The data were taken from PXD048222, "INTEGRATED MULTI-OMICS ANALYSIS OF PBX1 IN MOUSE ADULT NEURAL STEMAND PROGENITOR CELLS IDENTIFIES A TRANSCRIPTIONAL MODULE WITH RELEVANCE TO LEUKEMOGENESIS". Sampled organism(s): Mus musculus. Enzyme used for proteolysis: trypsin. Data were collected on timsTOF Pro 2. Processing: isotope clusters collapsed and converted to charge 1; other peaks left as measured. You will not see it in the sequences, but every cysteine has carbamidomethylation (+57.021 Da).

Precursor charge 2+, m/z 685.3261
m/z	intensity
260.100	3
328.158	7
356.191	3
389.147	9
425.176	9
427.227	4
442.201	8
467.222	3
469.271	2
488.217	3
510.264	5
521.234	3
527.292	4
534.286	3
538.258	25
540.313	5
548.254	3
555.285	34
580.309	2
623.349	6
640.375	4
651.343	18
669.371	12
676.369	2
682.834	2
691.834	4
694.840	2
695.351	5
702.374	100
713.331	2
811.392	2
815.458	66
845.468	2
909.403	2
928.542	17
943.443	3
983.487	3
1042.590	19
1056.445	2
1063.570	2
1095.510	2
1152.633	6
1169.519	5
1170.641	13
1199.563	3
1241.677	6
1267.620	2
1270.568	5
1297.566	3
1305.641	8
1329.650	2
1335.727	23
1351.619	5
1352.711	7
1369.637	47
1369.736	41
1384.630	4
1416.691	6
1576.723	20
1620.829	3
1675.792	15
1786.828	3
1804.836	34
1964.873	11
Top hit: VTLM(ox)LM(ox)DQGSSR (prob. 0.90)
Molecular formula: C54H96N16O21S2 | Intensity explained: 9% | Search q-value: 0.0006 | Protein: TNF receptor-associated factor 3 (Traf3, Q60803) | Neutral mass: 1368.638 Da
Identified fragments: {"parent": 1369.637, "y10": 1169.519, "y11": 1270.568, "y9": 1056.445, "y8": 909.403}